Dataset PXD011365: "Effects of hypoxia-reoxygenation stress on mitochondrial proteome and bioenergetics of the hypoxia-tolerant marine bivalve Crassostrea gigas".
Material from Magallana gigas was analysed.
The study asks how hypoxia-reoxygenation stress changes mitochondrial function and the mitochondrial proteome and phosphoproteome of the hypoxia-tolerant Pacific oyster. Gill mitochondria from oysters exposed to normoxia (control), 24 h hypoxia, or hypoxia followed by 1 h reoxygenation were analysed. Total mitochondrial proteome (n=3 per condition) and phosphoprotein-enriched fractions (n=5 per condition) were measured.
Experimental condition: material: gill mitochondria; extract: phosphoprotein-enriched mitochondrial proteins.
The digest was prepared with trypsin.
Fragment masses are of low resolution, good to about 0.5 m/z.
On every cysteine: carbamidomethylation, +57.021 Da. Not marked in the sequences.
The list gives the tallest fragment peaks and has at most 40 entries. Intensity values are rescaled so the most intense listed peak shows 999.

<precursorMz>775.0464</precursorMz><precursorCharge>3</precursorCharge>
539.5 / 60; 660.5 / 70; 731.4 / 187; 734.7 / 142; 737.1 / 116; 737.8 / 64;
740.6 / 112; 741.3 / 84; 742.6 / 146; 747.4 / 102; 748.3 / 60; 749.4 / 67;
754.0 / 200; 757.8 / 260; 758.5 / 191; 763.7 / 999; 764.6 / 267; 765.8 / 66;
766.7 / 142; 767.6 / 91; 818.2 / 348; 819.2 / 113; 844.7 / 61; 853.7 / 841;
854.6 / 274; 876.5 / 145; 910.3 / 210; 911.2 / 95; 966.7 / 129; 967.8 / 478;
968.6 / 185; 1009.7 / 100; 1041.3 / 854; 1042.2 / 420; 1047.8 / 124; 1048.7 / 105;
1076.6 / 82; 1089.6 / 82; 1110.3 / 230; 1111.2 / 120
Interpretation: NQM(ox)DIATTLLEFGARPDAESK (probable)
Calculated mass: 2322.1162 Da | Protein: Ankyrin-2 (CGI_10019530, K1Q086) | Position in protein: 641-661 | Protein's organism: Magallana gigas | Observed mass: 2322.117 Da | Residues the ladder does not order: N1-Q2, T7-L9, L10-E11, F12-K21
Fragment ions:
539.5 / 60 = y10^2; 660.5 / 70 = y12^2; 731.4 / 187 = none; 734.7 / 142 = none; 737.1 / 116 = none; 737.8 / 64 = none;
740.6 / 112 = none; 741.3 / 84 = none; 742.6 / 146 = none; 747.4 / 102 = none; 748.3 / 60 = none; 749.4 / 67 = none;
754.0 / 200 = none; 757.8 / 260 = none; 758.5 / 191 = none; 763.7 / 999 = none; 764.6 / 267 = none; 765.8 / 66 = none;
766.7 / 142 = none; 767.6 / 91 = none; 818.2 / 348 = y15^2; 819.2 / 113 = none; 844.7 / 61 = none; 853.7 / 841 = y16^2;
854.6 / 274 = none; 876.5 / 145 = none; 910.3 / 210 = y17^2; 911.2 / 95 = none; 966.7 / 129 = none; 967.8 / 478 = y18^2;
968.6 / 185 = none; 1009.7 / 100 = none; 1041.3 / 854 = y19^2; 1042.2 / 420 = none; 1047.8 / 124 = none; 1048.7 / 105 = none;
1076.6 / 82 = none; 1089.6 / 82 = none; 1110.3 / 230 = none; 1111.2 / 120 = none